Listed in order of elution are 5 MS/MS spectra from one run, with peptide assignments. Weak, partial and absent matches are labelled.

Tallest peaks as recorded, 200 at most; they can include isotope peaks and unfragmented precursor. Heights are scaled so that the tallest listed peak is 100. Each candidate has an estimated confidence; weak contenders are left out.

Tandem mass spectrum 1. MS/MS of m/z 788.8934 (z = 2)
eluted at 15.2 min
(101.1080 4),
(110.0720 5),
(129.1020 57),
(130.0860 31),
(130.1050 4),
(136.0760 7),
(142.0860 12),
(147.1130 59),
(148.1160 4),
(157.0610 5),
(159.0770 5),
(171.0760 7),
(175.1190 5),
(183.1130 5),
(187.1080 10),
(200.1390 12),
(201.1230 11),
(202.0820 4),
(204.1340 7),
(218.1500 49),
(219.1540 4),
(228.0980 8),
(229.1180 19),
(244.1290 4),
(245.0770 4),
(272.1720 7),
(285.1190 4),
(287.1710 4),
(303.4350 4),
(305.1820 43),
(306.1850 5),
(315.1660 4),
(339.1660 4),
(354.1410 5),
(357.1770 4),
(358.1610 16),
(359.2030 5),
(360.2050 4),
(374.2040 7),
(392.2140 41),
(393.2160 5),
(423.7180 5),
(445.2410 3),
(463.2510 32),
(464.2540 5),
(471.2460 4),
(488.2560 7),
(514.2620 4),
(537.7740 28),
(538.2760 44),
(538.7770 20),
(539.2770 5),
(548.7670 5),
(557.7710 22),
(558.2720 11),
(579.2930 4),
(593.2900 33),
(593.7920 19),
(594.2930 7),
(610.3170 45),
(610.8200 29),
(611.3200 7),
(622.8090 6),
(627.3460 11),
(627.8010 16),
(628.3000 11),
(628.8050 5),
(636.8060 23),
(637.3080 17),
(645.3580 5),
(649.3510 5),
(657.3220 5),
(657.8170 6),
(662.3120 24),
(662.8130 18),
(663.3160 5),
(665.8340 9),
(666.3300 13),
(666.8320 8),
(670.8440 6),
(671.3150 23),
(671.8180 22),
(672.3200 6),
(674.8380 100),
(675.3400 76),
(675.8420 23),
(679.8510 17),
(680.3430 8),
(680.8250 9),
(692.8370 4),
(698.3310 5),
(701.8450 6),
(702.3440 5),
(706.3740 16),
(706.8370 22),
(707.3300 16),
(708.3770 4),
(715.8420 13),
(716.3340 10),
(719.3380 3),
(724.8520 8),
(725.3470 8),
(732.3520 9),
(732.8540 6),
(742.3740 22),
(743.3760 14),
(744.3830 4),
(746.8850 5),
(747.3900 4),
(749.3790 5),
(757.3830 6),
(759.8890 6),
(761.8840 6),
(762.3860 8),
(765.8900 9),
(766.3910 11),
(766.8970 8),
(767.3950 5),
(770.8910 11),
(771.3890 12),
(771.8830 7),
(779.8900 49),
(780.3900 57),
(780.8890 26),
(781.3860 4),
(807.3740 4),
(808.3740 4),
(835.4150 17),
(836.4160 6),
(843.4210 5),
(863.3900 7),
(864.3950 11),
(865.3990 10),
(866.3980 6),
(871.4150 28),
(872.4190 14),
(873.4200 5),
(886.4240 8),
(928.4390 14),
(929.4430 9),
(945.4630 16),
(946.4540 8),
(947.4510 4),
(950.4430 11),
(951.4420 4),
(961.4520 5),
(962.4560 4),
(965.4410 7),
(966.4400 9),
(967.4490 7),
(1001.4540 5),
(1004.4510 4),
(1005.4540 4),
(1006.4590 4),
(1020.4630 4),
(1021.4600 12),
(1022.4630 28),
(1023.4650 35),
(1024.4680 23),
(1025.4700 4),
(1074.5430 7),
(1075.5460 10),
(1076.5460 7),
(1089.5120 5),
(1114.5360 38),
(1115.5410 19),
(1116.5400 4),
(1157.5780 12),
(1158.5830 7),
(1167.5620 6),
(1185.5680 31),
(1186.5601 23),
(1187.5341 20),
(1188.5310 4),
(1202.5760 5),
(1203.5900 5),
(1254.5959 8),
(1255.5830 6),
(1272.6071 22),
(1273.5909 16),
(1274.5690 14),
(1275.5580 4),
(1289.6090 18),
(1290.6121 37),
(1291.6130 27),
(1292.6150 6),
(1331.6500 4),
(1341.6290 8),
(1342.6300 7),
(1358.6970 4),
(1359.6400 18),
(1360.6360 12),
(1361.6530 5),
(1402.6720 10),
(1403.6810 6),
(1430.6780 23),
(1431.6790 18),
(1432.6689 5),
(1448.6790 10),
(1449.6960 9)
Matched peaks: 101.11 -> imm K, 129.10 -> y1-H2O, 130.09 -> y1-NH3, 130.11 -> y1-H2O iso1, 147.11 -> y1, 148.12 -> y1 iso1, 159.08 -> internal AS, 200.14 -> y2-H2O, 201.12 -> a2, 218.15 -> y2, 219.15 -> y2 iso1, 229.12 -> b2, 244.13 -> internal GK(cm), 245.08 -> internal DE, 287.17 -> y3-H2O, 305.18 -> y3, 306.19 -> y3 iso1, 315.17 -> internal GK(cm)A, 358.16 -> b3, 374.20 -> y4-H2O, 392.21 -> y4, 393.22 -> y4 iso1, 445.24 -> y5-H2O, 463.25 -> y5, 464.25 -> y5 iso1, 471.25 -> b4, 514.26 -> internal DELR, 548.77 -> b9-H2O++, 557.77 -> b9++, 558.27 -> b9++ iso1, 593.29 -> b10++, 593.79 -> b10++ iso1, 594.29 -> b10++ iso2, 610.32 -> y11++, 610.82 -> y11++ iso1, 611.32 -> y11++ iso2, 627.35 -> b5, 627.80 -> b11-H2O++, 628.30 -> b11-H2O++ iso1, 628.81 -> b11-H2O++ iso2, 636.81 -> b11++, 637.31 -> b11++ iso1, 649.35 -> y6, 665.83 -> y12-H2O++, 666.33 -> y12-NH3++, 666.83 -> y12-NH3++ iso1, 671.32 -> b12-H2O++, 671.82 -> b12-H2O++ iso1, 672.32 -> b12-H2O++ iso2, 674.84 -> y12++, 675.34 -> y12++ iso1, 675.84 -> y12++ iso2, 706.37 -> y7, 706.84 -> b13-H2O++, 707.33 -> b13-NH3++, 715.84 -> b13++, 732.35 -> y13++, 732.85 -> y13++ iso1, 742.37 -> b6, 743.38 -> b6 iso1, 744.38 -> b6 iso2, 779.89 -> precursor-H2O++, 780.39 -> precursor-H2O++ iso1, 780.89 -> precursor-H2O++ iso2, 781.39 -> precursor-H2O++ iso3, 835.42 -> y8, 836.42 -> y8 iso1, 843.42 -> a7, 871.42 -> b7, 872.42 -> b7 iso1, 873.42 -> b7 iso2, 928.44 -> b8, 929.44 -> b8 iso1, 950.44 -> y9, 951.44 -> y9 iso1, 1089.51 -> y10-NH3, 1114.54 -> b9, 1115.54 -> b9 iso1, 1116.54 -> b9 iso2, 1157.58 -> a10, 1158.58 -> a10 iso1, 1167.56 -> b10-H2O, 1185.57 -> b10, 1254.60 -> b11-H2O, 1255.58 -> b11-NH3, 1272.61 -> b11, 1331.65 -> y12-NH3, 1341.63 -> b12-H2O, 1342.63 -> b12-H2O iso1, 1359.64 -> b12, 1360.64 -> b12 iso1, 1402.67 -> a13, 1403.68 -> a13 iso1, 1430.68 -> b13, 1431.68 -> b13 iso1
Peptide: LDELRDEGK(cm)ASSAK
Conf.: likely, 75%

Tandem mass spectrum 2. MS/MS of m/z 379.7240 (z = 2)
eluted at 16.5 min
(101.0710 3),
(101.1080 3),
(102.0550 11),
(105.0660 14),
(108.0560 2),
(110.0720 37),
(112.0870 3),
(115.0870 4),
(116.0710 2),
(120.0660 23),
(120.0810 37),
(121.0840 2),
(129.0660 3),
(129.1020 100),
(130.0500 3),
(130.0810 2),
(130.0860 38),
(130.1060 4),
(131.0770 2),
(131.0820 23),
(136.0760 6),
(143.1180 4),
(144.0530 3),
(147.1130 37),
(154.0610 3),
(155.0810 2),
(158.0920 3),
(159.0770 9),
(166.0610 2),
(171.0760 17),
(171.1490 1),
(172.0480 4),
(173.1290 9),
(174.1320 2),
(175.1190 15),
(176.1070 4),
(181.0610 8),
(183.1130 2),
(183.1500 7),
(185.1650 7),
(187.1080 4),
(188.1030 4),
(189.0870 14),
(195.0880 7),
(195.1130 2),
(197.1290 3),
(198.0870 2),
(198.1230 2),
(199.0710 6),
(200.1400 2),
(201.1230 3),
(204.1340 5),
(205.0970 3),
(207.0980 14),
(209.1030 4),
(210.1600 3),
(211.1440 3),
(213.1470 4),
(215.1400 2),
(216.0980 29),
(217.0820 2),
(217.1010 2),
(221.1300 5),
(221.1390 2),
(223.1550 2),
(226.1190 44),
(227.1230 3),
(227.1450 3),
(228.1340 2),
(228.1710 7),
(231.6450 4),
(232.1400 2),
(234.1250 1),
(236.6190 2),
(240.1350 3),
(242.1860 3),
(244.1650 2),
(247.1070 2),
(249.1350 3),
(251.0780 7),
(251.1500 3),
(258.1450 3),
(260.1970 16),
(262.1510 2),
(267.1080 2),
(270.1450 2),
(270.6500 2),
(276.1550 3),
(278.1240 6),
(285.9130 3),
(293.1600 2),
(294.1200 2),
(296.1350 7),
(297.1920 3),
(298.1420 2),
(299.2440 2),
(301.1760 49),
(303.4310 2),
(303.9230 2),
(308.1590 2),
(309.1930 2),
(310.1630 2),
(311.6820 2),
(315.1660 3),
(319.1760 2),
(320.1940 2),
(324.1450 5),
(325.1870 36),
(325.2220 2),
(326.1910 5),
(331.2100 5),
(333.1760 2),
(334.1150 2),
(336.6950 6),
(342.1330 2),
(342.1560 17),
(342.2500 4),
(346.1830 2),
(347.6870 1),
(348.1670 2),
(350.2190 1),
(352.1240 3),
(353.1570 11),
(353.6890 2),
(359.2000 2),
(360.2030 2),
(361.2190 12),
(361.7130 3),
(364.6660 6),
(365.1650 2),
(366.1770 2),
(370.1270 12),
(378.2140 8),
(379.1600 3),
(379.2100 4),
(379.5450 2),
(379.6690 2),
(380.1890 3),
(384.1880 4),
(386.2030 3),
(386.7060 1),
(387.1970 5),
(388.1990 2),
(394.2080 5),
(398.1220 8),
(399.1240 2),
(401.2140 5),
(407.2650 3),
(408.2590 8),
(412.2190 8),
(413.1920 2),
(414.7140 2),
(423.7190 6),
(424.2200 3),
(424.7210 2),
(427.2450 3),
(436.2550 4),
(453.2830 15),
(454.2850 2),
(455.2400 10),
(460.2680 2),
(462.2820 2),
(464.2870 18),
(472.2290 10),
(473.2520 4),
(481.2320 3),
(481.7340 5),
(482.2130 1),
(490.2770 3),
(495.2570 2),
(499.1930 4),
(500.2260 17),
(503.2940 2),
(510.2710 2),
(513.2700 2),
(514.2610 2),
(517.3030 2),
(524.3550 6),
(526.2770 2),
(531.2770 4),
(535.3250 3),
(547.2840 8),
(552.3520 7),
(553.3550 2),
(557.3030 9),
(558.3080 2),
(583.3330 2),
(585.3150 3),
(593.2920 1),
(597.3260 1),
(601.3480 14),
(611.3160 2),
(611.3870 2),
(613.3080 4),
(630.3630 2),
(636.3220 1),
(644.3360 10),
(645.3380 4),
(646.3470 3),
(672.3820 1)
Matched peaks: none made
Peptide: no reliable match

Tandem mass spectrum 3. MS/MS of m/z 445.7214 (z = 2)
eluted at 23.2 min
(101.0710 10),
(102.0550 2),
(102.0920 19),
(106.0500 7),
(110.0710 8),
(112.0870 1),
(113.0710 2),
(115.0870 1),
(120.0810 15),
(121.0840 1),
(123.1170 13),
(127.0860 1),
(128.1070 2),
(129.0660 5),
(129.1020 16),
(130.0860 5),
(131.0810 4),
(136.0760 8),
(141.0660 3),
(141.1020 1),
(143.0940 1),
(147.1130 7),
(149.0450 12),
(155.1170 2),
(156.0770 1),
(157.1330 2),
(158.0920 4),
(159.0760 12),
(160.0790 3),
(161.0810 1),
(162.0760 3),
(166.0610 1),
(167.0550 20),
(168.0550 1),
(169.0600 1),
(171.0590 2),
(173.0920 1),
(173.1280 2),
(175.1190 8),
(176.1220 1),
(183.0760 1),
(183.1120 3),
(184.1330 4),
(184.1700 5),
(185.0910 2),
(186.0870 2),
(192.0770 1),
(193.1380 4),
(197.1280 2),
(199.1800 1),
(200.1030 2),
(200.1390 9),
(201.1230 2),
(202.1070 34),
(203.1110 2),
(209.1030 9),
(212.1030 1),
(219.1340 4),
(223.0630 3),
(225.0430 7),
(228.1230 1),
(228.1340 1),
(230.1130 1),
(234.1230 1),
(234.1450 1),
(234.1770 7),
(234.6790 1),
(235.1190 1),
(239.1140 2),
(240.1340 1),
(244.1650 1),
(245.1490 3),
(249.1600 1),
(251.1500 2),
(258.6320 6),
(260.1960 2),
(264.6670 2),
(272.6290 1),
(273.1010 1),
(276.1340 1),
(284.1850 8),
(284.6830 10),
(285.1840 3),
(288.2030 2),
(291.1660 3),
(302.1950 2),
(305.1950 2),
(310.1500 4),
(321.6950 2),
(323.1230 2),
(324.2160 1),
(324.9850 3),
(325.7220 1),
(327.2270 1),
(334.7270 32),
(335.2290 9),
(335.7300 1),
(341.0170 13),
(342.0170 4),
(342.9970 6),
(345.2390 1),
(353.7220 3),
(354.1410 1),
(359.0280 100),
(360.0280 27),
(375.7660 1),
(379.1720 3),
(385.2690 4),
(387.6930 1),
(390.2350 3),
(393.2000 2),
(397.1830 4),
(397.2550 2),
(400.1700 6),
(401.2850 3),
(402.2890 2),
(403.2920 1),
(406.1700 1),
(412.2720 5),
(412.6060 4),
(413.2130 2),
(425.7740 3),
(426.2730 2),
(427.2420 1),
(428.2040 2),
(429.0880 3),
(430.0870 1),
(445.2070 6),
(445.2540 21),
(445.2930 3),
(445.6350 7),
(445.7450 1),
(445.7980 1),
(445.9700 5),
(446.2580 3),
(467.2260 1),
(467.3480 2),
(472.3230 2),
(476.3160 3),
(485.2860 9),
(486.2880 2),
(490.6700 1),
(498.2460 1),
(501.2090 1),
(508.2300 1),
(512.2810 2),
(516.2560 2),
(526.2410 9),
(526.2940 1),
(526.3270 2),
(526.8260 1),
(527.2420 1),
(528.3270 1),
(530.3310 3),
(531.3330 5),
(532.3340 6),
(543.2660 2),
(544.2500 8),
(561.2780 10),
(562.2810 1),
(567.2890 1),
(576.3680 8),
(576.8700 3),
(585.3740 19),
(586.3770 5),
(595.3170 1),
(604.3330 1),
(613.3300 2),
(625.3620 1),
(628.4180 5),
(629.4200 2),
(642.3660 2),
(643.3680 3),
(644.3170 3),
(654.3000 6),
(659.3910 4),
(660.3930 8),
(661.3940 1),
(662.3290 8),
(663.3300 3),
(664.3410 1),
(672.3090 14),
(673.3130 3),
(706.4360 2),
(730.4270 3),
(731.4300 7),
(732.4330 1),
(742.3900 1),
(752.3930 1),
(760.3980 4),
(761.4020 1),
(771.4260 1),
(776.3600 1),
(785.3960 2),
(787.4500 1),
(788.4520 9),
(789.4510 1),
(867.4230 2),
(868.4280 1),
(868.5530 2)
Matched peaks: 101.07 -> imm Q, 106.05 -> y1, 110.07 -> imm H, 120.08 -> imm F, 121.08 -> imm F iso1, 201.12 -> y2-H2O, 209.10 -> b2, 219.13 -> y2, 272.63 -> b5++, 310.15 -> b3, 379.17 -> b4-H2O, 393.20 -> b7++, 397.18 -> b4, 516.26 -> a5, 526.24 -> b5-H2O, 544.25 -> b5, 644.32 -> a6, 654.30 -> b6-H2O, 672.31 -> b6, 673.31 -> b6 iso1, 785.40 -> b7
Peptide: AHTSFQIS
Conf.: probable, 85%
Share of listed intensity explained: 13% | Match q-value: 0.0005

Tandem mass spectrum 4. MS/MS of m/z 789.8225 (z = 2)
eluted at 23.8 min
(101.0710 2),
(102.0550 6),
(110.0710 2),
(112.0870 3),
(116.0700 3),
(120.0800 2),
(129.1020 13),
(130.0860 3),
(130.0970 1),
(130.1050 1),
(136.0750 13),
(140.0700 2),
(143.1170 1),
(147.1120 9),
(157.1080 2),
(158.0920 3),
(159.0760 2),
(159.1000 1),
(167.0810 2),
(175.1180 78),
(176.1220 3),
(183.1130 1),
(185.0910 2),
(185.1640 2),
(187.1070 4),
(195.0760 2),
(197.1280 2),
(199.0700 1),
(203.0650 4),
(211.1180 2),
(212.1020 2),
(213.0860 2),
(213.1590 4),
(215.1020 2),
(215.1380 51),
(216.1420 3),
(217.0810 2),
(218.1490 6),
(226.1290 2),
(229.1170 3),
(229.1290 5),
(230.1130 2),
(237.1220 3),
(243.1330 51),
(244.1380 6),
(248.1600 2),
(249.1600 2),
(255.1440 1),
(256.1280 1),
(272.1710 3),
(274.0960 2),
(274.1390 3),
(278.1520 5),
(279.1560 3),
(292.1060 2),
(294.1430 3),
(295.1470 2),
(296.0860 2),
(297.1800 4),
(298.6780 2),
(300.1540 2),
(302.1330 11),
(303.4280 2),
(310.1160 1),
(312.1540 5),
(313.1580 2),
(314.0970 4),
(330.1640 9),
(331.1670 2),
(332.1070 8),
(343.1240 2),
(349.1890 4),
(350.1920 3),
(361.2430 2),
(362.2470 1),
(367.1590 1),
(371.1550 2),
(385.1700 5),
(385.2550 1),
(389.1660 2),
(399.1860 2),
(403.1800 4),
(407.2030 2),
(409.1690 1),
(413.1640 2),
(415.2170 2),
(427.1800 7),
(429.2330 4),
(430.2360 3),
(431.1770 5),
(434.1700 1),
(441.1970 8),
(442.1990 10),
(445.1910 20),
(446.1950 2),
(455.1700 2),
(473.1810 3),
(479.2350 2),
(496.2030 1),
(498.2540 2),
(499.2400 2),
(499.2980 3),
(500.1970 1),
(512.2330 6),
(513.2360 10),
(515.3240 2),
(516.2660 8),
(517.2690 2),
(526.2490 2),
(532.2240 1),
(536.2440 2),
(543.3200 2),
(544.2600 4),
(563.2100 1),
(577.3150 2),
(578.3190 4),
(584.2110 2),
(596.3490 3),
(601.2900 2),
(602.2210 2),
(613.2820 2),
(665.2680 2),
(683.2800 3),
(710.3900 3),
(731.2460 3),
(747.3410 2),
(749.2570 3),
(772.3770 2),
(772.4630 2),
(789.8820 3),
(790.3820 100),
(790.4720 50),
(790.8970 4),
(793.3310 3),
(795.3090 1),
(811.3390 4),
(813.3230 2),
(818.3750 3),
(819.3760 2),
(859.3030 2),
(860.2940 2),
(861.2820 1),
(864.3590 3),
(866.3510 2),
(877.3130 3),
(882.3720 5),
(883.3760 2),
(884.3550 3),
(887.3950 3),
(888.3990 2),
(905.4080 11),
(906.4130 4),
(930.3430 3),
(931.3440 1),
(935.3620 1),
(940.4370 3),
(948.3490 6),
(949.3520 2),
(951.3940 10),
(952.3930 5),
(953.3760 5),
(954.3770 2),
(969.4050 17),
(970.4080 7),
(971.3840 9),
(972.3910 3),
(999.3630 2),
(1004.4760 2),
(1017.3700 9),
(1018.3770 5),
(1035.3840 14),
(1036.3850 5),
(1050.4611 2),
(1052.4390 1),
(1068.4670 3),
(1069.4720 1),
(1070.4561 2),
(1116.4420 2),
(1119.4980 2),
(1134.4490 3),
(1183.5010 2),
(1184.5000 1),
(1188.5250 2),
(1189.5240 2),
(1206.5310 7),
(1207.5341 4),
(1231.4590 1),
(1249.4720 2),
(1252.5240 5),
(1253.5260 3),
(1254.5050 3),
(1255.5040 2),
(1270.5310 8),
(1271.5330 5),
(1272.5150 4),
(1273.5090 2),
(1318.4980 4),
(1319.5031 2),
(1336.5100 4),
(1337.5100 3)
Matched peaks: 101.07 -> imm Q, 102.06 -> imm E, 112.09 -> imm R-NH3, 136.08 -> imm Y, 157.11 -> y1-H2O, 158.09 -> y1-NH3, 159.08 -> internal SA, 175.12 -> y1, 176.12 -> y1 iso1, 187.11 -> internal VS, 199.07 -> internal ES-H2O, 203.07 -> internal SD, 215.10 -> internal DV, 215.14 -> a2, 216.14 -> a2 iso1, 217.08 -> internal ES, 243.13 -> b2, 244.14 -> b2 iso1, 302.13 -> internal SDV, 312.15 -> b3-H2O, 313.16 -> b3-H2O iso1, 314.10 -> internal ESD-H2O, 330.16 -> b3, 331.17 -> b3 iso1, 332.11 -> internal ESD, 389.17 -> internal SDVS, 427.18 -> b4-H2O, 431.18 -> internal ESDV, 445.19 -> b4, 446.20 -> b4 iso1, 516.27 -> a5, 517.27 -> a5 iso1, 526.25 -> b5-H2O, 544.26 -> b5, 613.28 -> b6-H2O, 731.25 -> y5-H2O, 749.26 -> y5, 859.30 -> y6-H2O, 860.29 -> y6-NH3, 877.31 -> y6, 930.34 -> y7-H2O, 931.34 -> y7-H2O iso1, 948.35 -> y7, 949.35 -> y7 iso1, 1017.37 -> y8-H2O, 1018.38 -> y8-H2O iso1, 1035.38 -> y8, 1036.39 -> y8 iso1, 1116.44 -> y9-H2O, 1134.45 -> y9, 1231.46 -> y10-H2O, 1249.47 -> y10, 1318.50 -> y11-H2O, 1319.50 -> y11-H2O iso1, 1336.51 -> y11, 1337.51 -> y11 iso1
Peptide: LESDVSAQMEYC(triox)R
Conf.: possible, 50%

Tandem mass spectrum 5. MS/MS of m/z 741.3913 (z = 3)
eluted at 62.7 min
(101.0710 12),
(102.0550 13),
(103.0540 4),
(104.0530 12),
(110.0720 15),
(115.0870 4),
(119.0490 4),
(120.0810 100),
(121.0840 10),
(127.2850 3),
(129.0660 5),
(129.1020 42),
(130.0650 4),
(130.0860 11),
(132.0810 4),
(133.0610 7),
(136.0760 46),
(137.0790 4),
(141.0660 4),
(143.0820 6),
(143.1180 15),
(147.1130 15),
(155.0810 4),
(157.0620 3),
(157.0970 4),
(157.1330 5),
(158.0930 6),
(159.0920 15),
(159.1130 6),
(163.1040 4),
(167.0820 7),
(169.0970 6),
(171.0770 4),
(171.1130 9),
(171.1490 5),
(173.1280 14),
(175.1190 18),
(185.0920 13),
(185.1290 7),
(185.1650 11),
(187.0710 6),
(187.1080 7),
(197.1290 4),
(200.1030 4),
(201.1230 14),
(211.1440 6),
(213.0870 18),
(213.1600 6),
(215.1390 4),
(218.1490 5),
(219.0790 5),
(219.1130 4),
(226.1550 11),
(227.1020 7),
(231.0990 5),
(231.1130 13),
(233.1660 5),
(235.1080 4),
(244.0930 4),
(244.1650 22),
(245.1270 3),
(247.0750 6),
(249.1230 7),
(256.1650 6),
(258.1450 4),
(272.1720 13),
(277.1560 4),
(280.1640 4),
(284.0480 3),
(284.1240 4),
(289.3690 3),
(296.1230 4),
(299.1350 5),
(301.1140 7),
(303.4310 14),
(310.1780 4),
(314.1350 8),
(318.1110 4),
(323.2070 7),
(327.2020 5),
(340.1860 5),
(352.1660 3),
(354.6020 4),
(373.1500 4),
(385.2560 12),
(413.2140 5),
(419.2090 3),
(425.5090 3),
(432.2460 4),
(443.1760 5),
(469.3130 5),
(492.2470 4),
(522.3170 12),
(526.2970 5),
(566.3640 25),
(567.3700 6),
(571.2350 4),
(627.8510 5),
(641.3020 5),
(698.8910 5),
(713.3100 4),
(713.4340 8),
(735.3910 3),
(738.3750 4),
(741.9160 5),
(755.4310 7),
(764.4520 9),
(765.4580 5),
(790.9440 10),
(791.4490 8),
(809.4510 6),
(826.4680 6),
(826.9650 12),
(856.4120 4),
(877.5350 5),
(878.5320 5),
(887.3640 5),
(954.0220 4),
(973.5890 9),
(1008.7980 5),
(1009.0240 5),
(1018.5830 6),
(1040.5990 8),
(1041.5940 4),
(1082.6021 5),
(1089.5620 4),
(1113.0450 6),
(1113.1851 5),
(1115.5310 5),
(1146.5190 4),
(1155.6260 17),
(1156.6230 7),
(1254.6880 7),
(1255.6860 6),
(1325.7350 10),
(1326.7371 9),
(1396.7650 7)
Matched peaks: 101.07 -> imm Q, 102.06 -> imm E, 110.07 -> imm H, 136.08 -> imm Y, 137.08 -> imm Y iso1, 158.09 -> y1-NH3, 175.12 -> y1, 185.09 -> a2, 213.09 -> b2, 256.17 -> internal AAL, 272.17 -> y2, 296.12 -> b3-H2O, 314.14 -> b3, 327.20 -> internal AALA, 385.26 -> y3, 443.18 -> b4, 522.32 -> y4, 571.24 -> b5, 627.85 -> y10++, 698.89 -> y12++, 713.31 -> b7, 735.39 -> precursor-H2O+++, 755.43 -> y13++, 764.45 -> y6, 765.46 -> y6 iso1, 790.94 -> y14++, 791.45 -> y14++ iso1, 826.47 -> y15++, 826.97 -> y15++ iso1, 877.54 -> y7, 878.53 -> y7 iso1, 1040.60 -> y8, 1041.59 -> y8 iso1, 1155.63 -> y9, 1156.62 -> y9 iso1, 1254.69 -> y10, 1255.69 -> y10 iso1, 1325.74 -> y11, 1326.74 -> y11 iso1, 1396.77 -> y12
Peptide: PDTEQAALAAVDYINKHLPR
Conf.: confident, 99%
Share of listed intensity explained: 33% | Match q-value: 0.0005

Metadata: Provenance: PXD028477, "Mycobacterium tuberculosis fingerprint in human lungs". Species in the dataset: Homo sapiens and Mycobacterium tuberculosis H37Rv. Conditions of this sample: material: exhaled breath condensate; extract: total protein, trypsin digest. Protein cleavage by trypsin. Run on Q Exactive HF-X.